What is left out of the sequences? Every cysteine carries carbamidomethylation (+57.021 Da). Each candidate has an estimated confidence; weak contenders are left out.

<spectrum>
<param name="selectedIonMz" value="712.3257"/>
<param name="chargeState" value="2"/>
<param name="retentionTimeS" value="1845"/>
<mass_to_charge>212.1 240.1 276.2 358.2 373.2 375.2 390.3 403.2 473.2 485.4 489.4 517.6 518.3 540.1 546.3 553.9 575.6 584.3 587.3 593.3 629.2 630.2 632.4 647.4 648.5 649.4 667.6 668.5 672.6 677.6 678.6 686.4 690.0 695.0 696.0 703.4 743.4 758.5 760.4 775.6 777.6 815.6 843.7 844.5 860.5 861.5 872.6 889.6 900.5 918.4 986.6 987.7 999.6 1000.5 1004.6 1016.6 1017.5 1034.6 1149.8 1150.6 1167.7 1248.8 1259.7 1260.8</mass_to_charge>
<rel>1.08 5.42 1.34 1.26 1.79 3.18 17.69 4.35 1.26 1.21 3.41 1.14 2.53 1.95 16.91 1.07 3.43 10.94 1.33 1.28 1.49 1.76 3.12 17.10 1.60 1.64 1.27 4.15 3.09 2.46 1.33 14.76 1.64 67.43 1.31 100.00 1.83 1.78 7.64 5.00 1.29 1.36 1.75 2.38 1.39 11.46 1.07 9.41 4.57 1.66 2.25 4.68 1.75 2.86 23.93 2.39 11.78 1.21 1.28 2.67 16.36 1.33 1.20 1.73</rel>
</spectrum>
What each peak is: none made
Peptide: unidentified

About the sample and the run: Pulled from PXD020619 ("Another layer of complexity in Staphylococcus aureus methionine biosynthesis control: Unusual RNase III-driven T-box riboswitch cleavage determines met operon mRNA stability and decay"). The analysed material came from Staphylococcus aureus subsp. aureus str. Newman. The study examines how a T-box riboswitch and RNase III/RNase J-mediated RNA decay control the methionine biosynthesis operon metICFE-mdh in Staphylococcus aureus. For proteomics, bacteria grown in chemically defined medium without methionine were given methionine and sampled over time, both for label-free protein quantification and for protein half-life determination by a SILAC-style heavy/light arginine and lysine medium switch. Protein cleavage by trypsin. Peptide fragmentation: CID. Fragment masses are of low resolution, good to about 0.5 m/z.